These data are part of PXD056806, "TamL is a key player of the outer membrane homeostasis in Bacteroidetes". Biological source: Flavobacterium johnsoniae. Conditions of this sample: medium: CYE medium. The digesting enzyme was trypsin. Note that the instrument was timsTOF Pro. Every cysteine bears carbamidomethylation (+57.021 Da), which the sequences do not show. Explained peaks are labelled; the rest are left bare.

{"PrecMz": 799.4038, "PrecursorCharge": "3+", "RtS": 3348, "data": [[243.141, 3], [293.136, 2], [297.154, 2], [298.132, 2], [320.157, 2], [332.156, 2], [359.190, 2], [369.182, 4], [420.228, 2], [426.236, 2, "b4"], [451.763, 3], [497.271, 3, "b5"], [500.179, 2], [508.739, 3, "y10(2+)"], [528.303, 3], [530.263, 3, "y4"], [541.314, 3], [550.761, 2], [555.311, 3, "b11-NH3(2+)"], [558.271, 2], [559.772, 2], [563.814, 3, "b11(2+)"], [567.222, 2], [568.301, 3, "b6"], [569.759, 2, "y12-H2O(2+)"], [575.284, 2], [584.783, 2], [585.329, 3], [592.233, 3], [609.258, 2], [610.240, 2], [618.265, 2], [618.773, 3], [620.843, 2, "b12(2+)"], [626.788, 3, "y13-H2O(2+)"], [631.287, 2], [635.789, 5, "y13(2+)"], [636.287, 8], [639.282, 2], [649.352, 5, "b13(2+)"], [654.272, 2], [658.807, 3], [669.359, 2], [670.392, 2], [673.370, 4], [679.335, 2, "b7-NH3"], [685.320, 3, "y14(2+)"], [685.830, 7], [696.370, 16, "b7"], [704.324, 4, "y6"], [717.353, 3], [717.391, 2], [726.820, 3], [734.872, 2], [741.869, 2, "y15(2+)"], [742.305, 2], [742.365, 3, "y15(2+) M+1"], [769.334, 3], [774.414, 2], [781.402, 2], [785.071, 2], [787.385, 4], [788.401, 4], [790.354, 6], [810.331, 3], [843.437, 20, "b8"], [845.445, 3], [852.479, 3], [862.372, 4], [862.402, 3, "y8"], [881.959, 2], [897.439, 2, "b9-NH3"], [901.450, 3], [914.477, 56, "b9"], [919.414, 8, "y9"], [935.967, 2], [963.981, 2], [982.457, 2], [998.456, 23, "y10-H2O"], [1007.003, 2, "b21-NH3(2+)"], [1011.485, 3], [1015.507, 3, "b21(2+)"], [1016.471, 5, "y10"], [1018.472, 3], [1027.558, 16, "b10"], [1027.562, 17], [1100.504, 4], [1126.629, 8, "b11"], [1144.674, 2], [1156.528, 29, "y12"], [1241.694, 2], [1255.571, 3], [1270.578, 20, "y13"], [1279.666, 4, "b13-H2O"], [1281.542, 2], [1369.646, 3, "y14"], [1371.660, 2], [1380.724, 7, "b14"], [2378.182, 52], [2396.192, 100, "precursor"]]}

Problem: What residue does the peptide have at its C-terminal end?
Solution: K, that is, lysine.

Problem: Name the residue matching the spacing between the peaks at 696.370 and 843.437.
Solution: Here the gap is 147.067, a match for phenylalanine (F) with its residue mass of 147.068.

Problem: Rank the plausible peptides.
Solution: KPEAAAQFALVNGT(-h2o)PGGTSSYGYK (high, 90%)

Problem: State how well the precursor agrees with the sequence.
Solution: The theoretical m/z is 799.4009, which gives an error of +3.6 ppm.

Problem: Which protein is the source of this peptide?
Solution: Starch-binding associating with outer membrane (SAMN05444388_101373, A0A1M5GES7), residues 233 to 256.

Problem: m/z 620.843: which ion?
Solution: m/z 620.843 is b12(2+): the first 12 residues (KPEAAAQFALVN), charge 2+.

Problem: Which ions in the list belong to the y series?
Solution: y4, y6, y8, y9, y10, y12, y13, y14 and y15.